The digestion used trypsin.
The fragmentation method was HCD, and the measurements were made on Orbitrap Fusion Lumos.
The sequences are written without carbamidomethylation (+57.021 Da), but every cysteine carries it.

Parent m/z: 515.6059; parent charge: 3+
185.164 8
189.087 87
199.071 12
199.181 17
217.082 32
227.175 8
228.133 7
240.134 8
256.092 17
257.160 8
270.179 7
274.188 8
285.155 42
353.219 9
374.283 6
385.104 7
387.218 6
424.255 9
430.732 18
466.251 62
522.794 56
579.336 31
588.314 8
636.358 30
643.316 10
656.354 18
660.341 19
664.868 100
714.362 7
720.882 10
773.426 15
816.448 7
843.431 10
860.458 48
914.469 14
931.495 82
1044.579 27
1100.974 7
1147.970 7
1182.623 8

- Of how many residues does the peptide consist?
  Its length is 14 residues.

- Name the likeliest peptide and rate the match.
    DTGNLLASINRNEK (prob. 99%)

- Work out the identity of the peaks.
  660.341 [y5]; 773.426 [y6]; 387.218 [y6++]; 860.458 [y7]; 430.732 [y7++]; 931.495 [y8]; 466.251 [y8++]; 1044.579 [y9]; 522.794 [y9++]; 579.336 [y10++]; 636.358 [y11++]; 664.868 [y12++]; 217.082 [b2]; 643.316 [y5-NH3]; 843.431 [y7-NH3]; 914.469 [y8-NH3]; 656.354 [y12-NH3++]; 199.071 [b2-H2O]; 256.092 [b3-H2O]; 189.087 [a2]; 199.181 [int(LL-CO)]; 227.175 [int(LL)]; 228.133 [int(NL)]; 285.155 [int(GNL)]

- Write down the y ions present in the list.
  y5, y6, y7, y8, y9, y10, y11 and y12.

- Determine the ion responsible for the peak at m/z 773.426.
  m/z: 773.426 | Ion: y6 | Description: the last 6 residues (INRNEK), charge 1+